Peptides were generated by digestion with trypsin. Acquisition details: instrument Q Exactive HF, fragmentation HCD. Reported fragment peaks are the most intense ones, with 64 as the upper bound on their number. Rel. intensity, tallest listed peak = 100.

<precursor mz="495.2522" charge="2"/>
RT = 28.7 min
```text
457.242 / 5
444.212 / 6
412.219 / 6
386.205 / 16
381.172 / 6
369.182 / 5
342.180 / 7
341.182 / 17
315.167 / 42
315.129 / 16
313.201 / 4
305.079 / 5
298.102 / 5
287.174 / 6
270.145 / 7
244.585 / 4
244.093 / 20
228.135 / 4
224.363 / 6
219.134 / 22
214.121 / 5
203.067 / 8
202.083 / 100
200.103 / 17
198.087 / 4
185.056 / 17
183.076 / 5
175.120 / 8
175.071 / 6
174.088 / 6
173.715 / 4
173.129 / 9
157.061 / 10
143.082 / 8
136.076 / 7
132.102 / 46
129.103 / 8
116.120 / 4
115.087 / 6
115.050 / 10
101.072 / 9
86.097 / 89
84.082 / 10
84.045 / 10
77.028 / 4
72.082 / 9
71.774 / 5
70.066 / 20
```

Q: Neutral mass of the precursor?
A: Subtract 1.00728 from the m/z and multiply the result by 2: 988.490 Da.

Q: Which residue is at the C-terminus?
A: The residue is leucine or isoleucine (L/I).

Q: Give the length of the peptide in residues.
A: 10 residues.

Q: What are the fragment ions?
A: 132.102 is y1 | 219.134 is y2 | 202.083 is b2 | 315.167 is b3 | 386.205 is b4 | 457.242 is b5 | 444.212 is y4-H2O | 185.056 is b2-NH3 | 369.182 is b4-NH3 | 174.088 is a2 | 287.174 is a3 | 115.087 is internal-AA-CO | 143.082 is internal-AA | 175.071 is internal-DS-CO | 200.103 is internal-AQ | 203.067 is internal-DS | 214.121 is internal-AAA | 228.135 is internal-NL | 244.093 is internal-QD | 315.129 is internal-AQD | 342.180 is internal-AAAQ | 84.045 is imm(Q-NH3) | 86.097 is imm(L/I) | 101.072 is imm(Q)

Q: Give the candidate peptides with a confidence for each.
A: {"SNLAAAQDSI": "near certain, 99%"}

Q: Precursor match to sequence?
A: Calc. m/z 495.2485, error +7.4 ppm.